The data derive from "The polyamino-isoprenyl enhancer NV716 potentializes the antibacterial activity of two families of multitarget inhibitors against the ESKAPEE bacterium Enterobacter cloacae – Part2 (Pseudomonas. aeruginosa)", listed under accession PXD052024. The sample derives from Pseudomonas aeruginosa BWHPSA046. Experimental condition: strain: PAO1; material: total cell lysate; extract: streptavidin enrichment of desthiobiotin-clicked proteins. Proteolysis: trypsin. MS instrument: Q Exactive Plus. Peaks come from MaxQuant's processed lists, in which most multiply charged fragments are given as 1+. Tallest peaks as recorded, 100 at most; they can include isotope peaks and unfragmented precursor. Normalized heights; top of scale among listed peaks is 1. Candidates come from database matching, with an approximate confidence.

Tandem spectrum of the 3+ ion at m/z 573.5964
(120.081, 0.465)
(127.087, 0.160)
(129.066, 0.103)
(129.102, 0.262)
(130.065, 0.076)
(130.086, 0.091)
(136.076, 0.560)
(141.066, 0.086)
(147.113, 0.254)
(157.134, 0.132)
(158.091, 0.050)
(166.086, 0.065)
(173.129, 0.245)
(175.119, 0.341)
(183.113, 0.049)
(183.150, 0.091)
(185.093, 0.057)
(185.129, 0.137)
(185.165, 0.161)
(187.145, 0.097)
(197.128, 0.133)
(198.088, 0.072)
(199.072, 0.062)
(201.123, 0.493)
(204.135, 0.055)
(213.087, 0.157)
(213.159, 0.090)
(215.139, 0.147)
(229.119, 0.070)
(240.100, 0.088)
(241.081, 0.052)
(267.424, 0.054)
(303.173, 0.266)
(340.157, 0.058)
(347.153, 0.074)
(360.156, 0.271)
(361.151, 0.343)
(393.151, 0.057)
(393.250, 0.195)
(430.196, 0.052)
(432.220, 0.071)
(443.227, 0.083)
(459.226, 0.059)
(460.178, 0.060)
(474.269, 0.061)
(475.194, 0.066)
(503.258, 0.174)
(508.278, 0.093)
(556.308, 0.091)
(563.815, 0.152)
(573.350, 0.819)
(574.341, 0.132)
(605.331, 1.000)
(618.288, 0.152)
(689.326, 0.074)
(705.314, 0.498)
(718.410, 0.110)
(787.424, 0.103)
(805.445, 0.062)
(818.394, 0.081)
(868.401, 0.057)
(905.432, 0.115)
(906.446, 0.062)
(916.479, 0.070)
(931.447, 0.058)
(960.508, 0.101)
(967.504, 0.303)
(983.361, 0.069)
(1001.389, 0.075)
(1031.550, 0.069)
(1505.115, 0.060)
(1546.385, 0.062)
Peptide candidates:
- YSHSYM[Oxidation]ESLPDFVK: 0.99
Calculated monoisotopic mass: 1717.7658 Da; Precursor error: +0.9 ppm; Matched intensity: 34%; Bonds covered: 8 of 13; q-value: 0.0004; Measured neutral mass: 1717.767 Da; Order not fixed by the main ion series: Y1-S4, Y5-M6, F12-V13
Interpreted peaks:
147.113  y1
393.250  y3
197.128  y3^2
508.278  y4
605.331  y5
718.410  y6
805.445  y7
475.194  b4
393.151  b6^2
129.102  y1-18
130.086  y1-17
916.479  y8-18
983.361  b8-18
360.156  int. PDF
459.226  int. PDFV
120.081  imm(F)
136.076  imm(Y)